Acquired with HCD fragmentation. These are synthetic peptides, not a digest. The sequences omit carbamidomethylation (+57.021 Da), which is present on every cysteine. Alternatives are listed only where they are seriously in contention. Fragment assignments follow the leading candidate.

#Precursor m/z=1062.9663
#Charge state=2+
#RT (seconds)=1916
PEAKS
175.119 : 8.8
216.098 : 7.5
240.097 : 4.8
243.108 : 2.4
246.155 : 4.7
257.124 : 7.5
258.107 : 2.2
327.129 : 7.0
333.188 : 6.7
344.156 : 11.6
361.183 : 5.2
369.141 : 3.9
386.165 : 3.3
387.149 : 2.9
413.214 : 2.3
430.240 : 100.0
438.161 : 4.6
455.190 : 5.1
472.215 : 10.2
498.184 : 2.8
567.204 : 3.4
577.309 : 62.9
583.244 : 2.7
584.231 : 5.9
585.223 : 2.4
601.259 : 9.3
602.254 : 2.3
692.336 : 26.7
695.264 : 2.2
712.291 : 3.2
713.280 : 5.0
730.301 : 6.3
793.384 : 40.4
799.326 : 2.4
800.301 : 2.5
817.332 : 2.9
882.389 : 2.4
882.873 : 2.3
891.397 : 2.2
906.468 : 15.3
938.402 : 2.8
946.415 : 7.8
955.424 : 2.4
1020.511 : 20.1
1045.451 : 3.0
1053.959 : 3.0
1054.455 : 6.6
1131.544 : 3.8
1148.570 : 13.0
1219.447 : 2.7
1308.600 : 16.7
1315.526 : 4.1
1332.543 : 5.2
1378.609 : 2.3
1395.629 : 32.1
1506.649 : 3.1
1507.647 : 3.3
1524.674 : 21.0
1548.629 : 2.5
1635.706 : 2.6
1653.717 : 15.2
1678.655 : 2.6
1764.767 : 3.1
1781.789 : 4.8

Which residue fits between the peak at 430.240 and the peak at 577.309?
It works out to 147.069, which fits phenylalanine (F) (residue mass 147.068).

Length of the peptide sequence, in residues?
The peptide has 18 residues.

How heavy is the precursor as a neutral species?
With 1.00728 as the proton mass, (m/z − 1.00728) × 2 = 2123.918 Da.

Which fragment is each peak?
175.12: y1, 246.16: y2, 333.19: y3, 430.24: y4, 577.31: y5, 692.34: y6, 793.38: y7, 906.47: y8, 1020.51: y9, 1148.57: y10, 1308.60: y11, 1395.63: y12, 1524.67: y13, 1653.72: y14, 1781.79: y15, 891.40: y15²⁺, 955.42: y16²⁺, 216.10: b2, 344.16: b3, 472.22: b4, 601.26: b5, 730.30: b6, 817.33: b7, 1332.54: b11, 1548.63: b13, 413.21: y4-NH3, 1131.54: y10-NH3, 1378.61: y12-NH3, 1507.65: y13-NH3, 1635.71: y14-H2O, 882.39: y15-H2O²⁺, 882.87: y15-NH3²⁺, 946.42: y16-H2O²⁺, 327.13: b3-NH3, 455.19: b4-NH3, 583.24: b5-H2O, 584.23: b5-NH3, 712.29: b6-H2O, 713.28: b6-NH3, 799.33: b7-H2O, 800.30: b7-NH3, 1315.53: b11-NH3, 1678.66: b14-NH3, 1053.96: parent-H2O²⁺, 1054.46: parent-NH3²⁺, 240.10: int QE-H2O, 243.11: int NQ, 257.12: int QQ, 258.11: int QE, 369.14: int QEE-H2O, 386.17: int QQE, 387.15: int QEE

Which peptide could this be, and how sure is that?
  TNQQEESCQNLTDFPSAR	99%

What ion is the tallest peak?
The ion y4 accounts for m/z 430.240: the last 4 residues (PSAR), charge 1+.

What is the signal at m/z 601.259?
The identity of the m/z 601.259 peak is b5: the first 5 residues (TNQQE), charge 1+.